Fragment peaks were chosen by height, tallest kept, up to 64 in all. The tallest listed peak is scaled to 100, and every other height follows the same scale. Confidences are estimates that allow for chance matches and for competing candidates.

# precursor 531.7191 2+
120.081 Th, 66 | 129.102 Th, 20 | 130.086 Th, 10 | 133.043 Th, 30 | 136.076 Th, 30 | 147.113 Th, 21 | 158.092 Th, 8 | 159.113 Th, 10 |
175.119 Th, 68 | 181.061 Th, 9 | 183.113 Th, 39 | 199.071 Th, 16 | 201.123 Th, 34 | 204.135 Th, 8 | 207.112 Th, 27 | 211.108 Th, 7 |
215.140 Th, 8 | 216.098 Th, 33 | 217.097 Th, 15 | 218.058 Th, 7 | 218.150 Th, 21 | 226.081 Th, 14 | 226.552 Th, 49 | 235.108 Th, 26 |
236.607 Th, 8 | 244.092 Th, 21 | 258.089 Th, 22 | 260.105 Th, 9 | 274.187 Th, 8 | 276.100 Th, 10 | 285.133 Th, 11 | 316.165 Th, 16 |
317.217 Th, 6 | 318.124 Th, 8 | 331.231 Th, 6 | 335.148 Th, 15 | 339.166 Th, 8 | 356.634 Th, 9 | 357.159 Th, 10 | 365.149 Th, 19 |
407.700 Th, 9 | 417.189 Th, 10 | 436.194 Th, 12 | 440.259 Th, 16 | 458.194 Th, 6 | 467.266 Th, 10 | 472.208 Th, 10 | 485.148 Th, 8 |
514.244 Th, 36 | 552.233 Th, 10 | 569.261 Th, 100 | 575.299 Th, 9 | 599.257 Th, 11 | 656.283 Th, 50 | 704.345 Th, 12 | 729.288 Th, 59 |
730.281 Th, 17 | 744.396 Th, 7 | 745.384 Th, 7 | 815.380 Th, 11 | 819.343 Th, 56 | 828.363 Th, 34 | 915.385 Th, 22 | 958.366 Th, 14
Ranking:
* NEYGYTC[+57.0215]R	99%
Formula: C44H63N13O16S
Calculated mass: 1061.4236 Da
Explained intensity: 27%
Bond coverage: 6 of 7
From protein: Glyceraldehyde-3-phosphate dehydrogenase (gap, A0ABX5QUE6)
Position in protein: 313-320
Precursor neutral mass: 1061.424 Da
Residues whose order the peaks leave open: N1-E2
Fragment annotation:
120.081 Th, 66 "unknown" | 129.102 Th, 20 "unknown" | 130.086 Th, 10 "unknown" | 133.043 Th, 30 "imm. C(cam)" | 136.076 Th, 30 "imm. Y" | 147.113 Th, 21 "unknown" | 158.092 Th, 8 "y1-17" | 159.113 Th, 10 "unknown" |
175.119 Th, 68 "y1" | 181.061 Th, 9 "unknown" | 183.113 Th, 39 "unknown" | 199.071 Th, 16 "unknown" | 201.123 Th, 34 "unknown" | 204.135 Th, 8 "unknown" | 207.112 Th, 27 "unknown" | 211.108 Th, 7 "unknown" |
215.140 Th, 8 "unknown" | 216.098 Th, 33 "a2" | 217.097 Th, 15 "unknown" | 218.058 Th, 7 "unknown" | 218.150 Th, 21 "unknown" | 226.081 Th, 14 "b2-18" | 226.552 Th, 49 "unknown" | 235.108 Th, 26 "unknown" |
236.607 Th, 8 "unknown" | 244.092 Th, 21 "b2" | 258.089 Th, 22 "unknown" | 260.105 Th, 9 "unknown" | 274.187 Th, 8 "unknown" | 276.100 Th, 10 "unknown" | 285.133 Th, 11 "unknown" | 316.165 Th, 16 "unknown" |
317.217 Th, 6 "unknown" | 318.124 Th, 8 "y2-17" | 331.231 Th, 6 "unknown" | 335.148 Th, 15 "y2" | 339.166 Th, 8 "unknown" | 356.634 Th, 9 "unknown" | 357.159 Th, 10 "unknown" | 365.149 Th, 19 "unknown" |
407.700 Th, 9 "unknown" | 417.189 Th, 10 "unknown" | 436.194 Th, 12 "y3" | 440.259 Th, 16 "unknown" | 458.194 Th, 6 "unknown" | 467.266 Th, 10 "unknown" | 472.208 Th, 10 "unknown" | 485.148 Th, 8 "unknown" |
514.244 Th, 36 "unknown" | 552.233 Th, 10 "unknown" | 569.261 Th, 100 "unknown" | 575.299 Th, 9 "unknown" | 599.257 Th, 11 "y4" | 656.283 Th, 50 "y5" | 704.345 Th, 12 "unknown" | 729.288 Th, 59 "unknown" |
730.281 Th, 17 "unknown" | 744.396 Th, 7 "unknown" | 745.384 Th, 7 "unknown" | 815.380 Th, 11 "unknown" | 819.343 Th, 56 "y6" | 828.363 Th, 34 "unknown" | 915.385 Th, 22 "unknown" | 958.366 Th, 14 "unknown"

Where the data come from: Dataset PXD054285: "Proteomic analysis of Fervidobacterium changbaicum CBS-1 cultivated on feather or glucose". Material from Fervidobacterium changbaicum was analysed. Bead-beating protein extraction, short SDS-PAGE migration, single band excision, cysteine alkylation, trypsin digestion; Exploris 480 data-dependent acquisition, label-free spectral counting. Recorded for this sample: strain: CBS-1; genome: CP026721. Proteolysis was carried out with trypsin. Instrument used: Orbitrap Exploris 480.